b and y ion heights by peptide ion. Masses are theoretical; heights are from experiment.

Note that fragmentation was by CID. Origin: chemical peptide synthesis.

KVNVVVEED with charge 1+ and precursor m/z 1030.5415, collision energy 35
897.504[100] [b8+]
639.419[64] [b6+]
768.461[57] [b7+]
540.350[41] [b5+]
441.282[11] [b4+]
803.378[4] [y7+]
902.447[3] [y8+]
342.214[2] [b3+]
491.198[2] [y4+]
590.267[2] [y5+]
689.335[1] [y6+]
392.130[1] [y3+]

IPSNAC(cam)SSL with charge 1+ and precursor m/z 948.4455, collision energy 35
835.361[100] [y8+]
817.351[62] [b8+]
643.287[29] [b6+]
483.256[26] [b5+]
730.319[23] [b7+]
466.197[18] [y4+]
738.309[15] [y7+]
412.219[14] [b4+]
651.277[9] [y6+]
537.234[6] [y5+]
306.166[3] [y3+]

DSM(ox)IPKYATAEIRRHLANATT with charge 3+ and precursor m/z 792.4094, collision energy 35
1013.563[100] [y18++]
576.833[85] [y10++]
844.447[67] [y15++]
350.102[56] [b3+]
762.916[34] [y14++]
908.495[33] [y16++]
727.373[24] [y7+]
727.397[24] [y13++]
746.877[19] [b13++]
1223.561[14] [b11+]
668.826[12] [b12++]
676.873[11] [y12++]
1087.081[9] [y19++]
463.186[7] [b4+]
612.284[6] [b11++]
560.238[5] [b5+]
590.314[5] [y6+]
824.927[5] [b14++]
1023.482[4] [b9+]
1152.660[4] [y10+]
883.474[4] [y8+]
688.333[4] [b6+]
985.517[4] [b17++]
641.355[3] [y11++]
1094.519[3] [b10+]
949.999[3] [b16++]
851.397[2] [b7+]
893.457[2] [b15++]
1042.539[2] [b18++]
1039.576[2] [y9+]
1128.581[2] [b20++]
477.230[2] [y5+]
442.241[2] [y8++]
520.291[1] [y9++]
1078.057[1] [b19++]
547.763[1] [b10++]
922.434[1] [b8+]
426.202[1] [b7++]
512.244[1] [b9++]
364.190[1] [y7++]
1336.645[1] [b12+]
1352.739[1] [y12+]
406.193[1] [y4+]
1130.597[1] [y20++]
1281.702[1] [y11+]
292.150[1] [y3+]
1453.787[1] [y13+]
221.113[1] [y2+]

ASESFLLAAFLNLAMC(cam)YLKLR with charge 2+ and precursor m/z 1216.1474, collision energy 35
1541.833[100] [y12+]
1612.870[84] [y13+]
1281.681[81] [y10+]
1683.907[65] [y14+]
1054.554[65] [y8+]
1394.765[63] [y11+]
983.516[44] [y7+]
1150.614[40] [b11+]
1167.638[34] [y9+]
955.541[28] [y16++]
1180.629[28] [y20++]
1796.991[27] [y15+]
1037.530[27] [b10+]
890.462[26] [b9+]
852.476[25] [y6+]
819.425[24] [b8+]
1072.550[24] [b19++]
1072.592[24] [y18++]
1029.076[23] [y17++]
1264.657[22] [b12+]
1377.741[17] [b13+]
898.999[15] [y15++]
641.344[13] [y10++]
692.445[13] [y5+]
522.219[13] [b5+]
1910.075[12] [y16+]
1448.778[10] [b14+]
416.298[10] [y3+]
748.388[9] [b7+]
806.939[9] [y13++]
529.382[8] [y4+]
771.420[8] [y12++]
842.457[6] [y14++]
1739.849[6] [b16+]
635.304[6] [b6+]
1579.819[5] [b15+]
1902.913[4] [b17+]
375.151[3] [b4+]

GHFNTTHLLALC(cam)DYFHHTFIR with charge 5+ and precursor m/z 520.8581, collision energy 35
546.783[100] [b10++]
618.301[75] [y9++]
603.325[53] [b11++]
560.788[47] [y8++]
479.256[41] [y7++]
740.854[33] [b13++]
465.880[33] [y10+++]
698.317[33] [y10++]
503.575[29] [y11+++]
511.264[27] [b9++]
602.643[24] [y14+++]
405.722[16] [y6++]
454.722[15] [b8++]
648.330[13] [y15+++]
374.194[11] [y8+++]
398.180[8] [b7++]
412.537[8] [y9+++]
673.378[8] [y5+]
435.271[7] [y3+]
683.340[7] [b12++]
455.896[7] [b12+++]
456.199[7] [b4+]
715.695[7] [y17+++]
564.949[7] [y13+++]
790.377[6] [y12++]
754.859[6] [y11++]
195.088[6] [b2+]
536.319[5] [y4+]
658.294[4] [b6+]
494.238[4] [b13+++]
268.663[4] [y4++]
288.203[4] [y2+]
643.302[3] [b16+++]
753.709[3] [y18+++]
822.385[3] [b14++]
279.127[3] [b5++]
337.193[3] [y5++]
342.156[2] [b3+]
1092.558[2] [b10+]
1021.521[2] [b9+]
548.593[2] [b14+++]
557.247[2] [b5+]
810.437[2] [y6+]
329.651[2] [b6++]
402.552[2] [b11+++]
175.119[1] [y1+]
846.919[1] [y13++]
364.858[1] [b10+++]
1022.515[1] [y16++]
964.449[1] [b16++]
895.920[1] [b15++]
527.254[1] [y12+++]
903.461[1] [y14++]
722.671[1] [b18+++]
848.418[1] [y20+++]
303.484[1] [b8+++]
341.179[1] [b9+++]
908.437[1] [b8+]
1205.643[1] [b11+]
809.388[1] [b20+++]
795.353[1] [b7+]
957.505[1] [y7+]
225.131[1] [y5+++]
218.139[1] [y3++]
771.693[1] [b19+++]
1120.569[1] [y8+]
1032.979[1] [b17++]
802.732[1] [y19+++]

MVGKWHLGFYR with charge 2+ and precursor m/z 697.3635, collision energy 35
978.494[100] [y7+]
582.309[83] [y9++]
792.415[72] [y6+]
542.272[46] [y4+]
655.356[41] [y5+]
602.312[30] [b5+]
852.455[27] [b7+]
553.798[17] [y8++]
1163.611[14] [y9+]
739.371[14] [b6+]
631.843[13] [y10++]
485.251[13] [y3+]
1219.608[10] [b10+]
416.233[8] [b4+]
338.182[6] [y2+]
455.242[6] [b8++]
1056.545[5] [b9+]
610.308[5] [b10++]
489.751[5] [y7++]
288.138[4] [b3+]
909.476[3] [b8+]
396.711[3] [y6++]
1262.679[2] [y10+]
528.776[2] [b9++]
231.116[2] [b2+]
1106.589[2] [y8+]
426.731[2] [b7++]
370.189[1] [b6++]

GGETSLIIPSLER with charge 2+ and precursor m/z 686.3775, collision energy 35
601.330[100] [y5+]
771.425[62] [b8+]
714.414[62] [y6+]
827.499[55] [y7+]
658.341[39] [b7+]
545.257[20] [b6+]
940.583[11] [y8+]
1027.615[5] [y9+]
432.173[3] [b5+]
504.278[3] [y4+]
868.477[2] [b9+]
414.253[2] [y7++]
345.140[1] [b4+]
1197.636[1] [b12+]
1068.594[1] [b11+]
564.835[1] [y10++]
304.162[1] [y2+]
1128.662[1] [y10+]
417.246[1] [y3+]
629.356[1] [y11++]
244.093[1] [b3+]
955.509[1] [b10+]

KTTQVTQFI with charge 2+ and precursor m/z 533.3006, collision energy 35
467.753[100] [b8++]
787.431[92] [b7+]
558.325[90] [b5+]
508.277[63] [y4+]
459.256[62] [b4+]
279.170[57] [y2+]
934.499[54] [b8+]
659.372[34] [b6+]
607.345[18] [y5+]
407.229[17] [y3+]
230.132[13] [b4++]
230.150[13] [b2+]
331.198[5] [b3+]
735.404[5] [y6+]
836.451[5] [y7+]
394.219[5] [b7++]
330.190[1] [b6++]
937.499[1] [y8+]

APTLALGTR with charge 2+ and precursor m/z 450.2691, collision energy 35
517.309[100] [y5+]
414.751[74] [y8++]
333.188[49] [y3+]
731.441[43] [y7+]
630.393[31] [y6+]
383.229[21] [b4+]
567.350[20] [b6+]
366.224[13] [y7++]
446.272[12] [y4+]
169.097[12] [b2+]
270.145[11] [b3+]
276.167[7] [y2+]
175.119[6] [y1+]
624.372[4] [b7+]
725.419[3] [b8+]
315.700[3] [y6++]
259.158[1] [y5++]
828.494[1] [y8+]
454.266[1] [b5+]

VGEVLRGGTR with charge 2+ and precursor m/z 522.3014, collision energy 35
379.735[100] [y7++]
390.210[55] [y4+]
286.140[37] [b3+]
869.484[25] [b9+]
887.506[22] [y8+]
654.393[20] [b6+]
472.767[17] [y9++]
175.119[16] [y1+]
385.208[10] [b4+]
444.257[9] [y8++]
157.097[7] [b2+]
768.436[6] [b8+]
333.188[5] [y3+]
498.292[4] [b5+]
330.201[3] [y6++]
659.395[3] [y6+]
711.415[3] [b7+]
276.167[3] [y2+]
546.311[2] [y5+]
273.659[2] [y5++]
356.211[2] [b7++]
758.463[1] [y7+]
384.722[1] [b8++]
944.527[1] [y9+]

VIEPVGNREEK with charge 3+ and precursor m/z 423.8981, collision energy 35
529.267[100] [y9++]
464.746[23] [y8++]
585.809[16] [y10++]
213.160[9] [b2+]
342.202[2] [b3+]
497.769[2] [b9++]
276.155[1] [y2+]
366.685[1] [y6++]
416.220[1] [y7++]
562.291[1] [b10++]
732.363[1] [y6+]
433.248[1] [b8++]
439.255[1] [b4+]
405.198[1] [y3+]
147.113[1] [y1+]
538.324[1] [b5+]
595.345[1] [b6+]
338.175[1] [y5++]
561.299[1] [y4+]
928.485[1] [y8+]
281.153[1] [y4++]

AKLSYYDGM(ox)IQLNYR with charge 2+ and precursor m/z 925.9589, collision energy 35
1010.509[100] [y8+]
841.409[72] [b7+]
1288.599[61] [y10+]
1125.536[58] [y9+]
693.368[40] [y5+]
1538.694[36] [y12+]
565.309[27] [y4+]
806.452[24] [y6+]
1451.662[23] [y11+]
726.335[20] [y11++]
726.382[20] [b6+]
452.225[20] [y3+]
1286.609[18] [b11+]
1158.550[17] [b10+]
563.271[16] [y9++]
563.319[16] [b5+]
1651.778[15] [y13+]
1399.693[14] [b12+]
890.440[9] [y14++]
1513.736[9] [b13+]
826.393[9] [y13++]
1045.466[8] [b9+]
338.182[8] [y2+]
1676.799[6] [b14+]
953.487[6] [y7+]
313.223[5] [b3+]
400.255[4] [b4+]
898.430[4] [b8+]
644.803[3] [y10++]
838.903[1] [b14++]
523.237[1] [b9++]
477.247[1] [y7++]
757.371[1] [b13++]
421.208[1] [b7++]
449.719[1] [b8++]

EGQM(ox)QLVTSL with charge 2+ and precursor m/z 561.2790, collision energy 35
802.376[100] [b7+]
320.182[43] [y3+]
903.424[41] [b8+]
703.308[19] [b6+]
419.250[16] [y4+]
219.134[15] [y2+]
532.334[11] [y5+]
590.224[8] [b5+]
990.456[4] [b9+]
660.393[3] [y6+]
462.165[3] [b4+]
807.428[2] [y7+]
315.130[1] [b3+]
187.071[1] [b2+]
935.487[1] [y8+]
992.508[1] [y9+]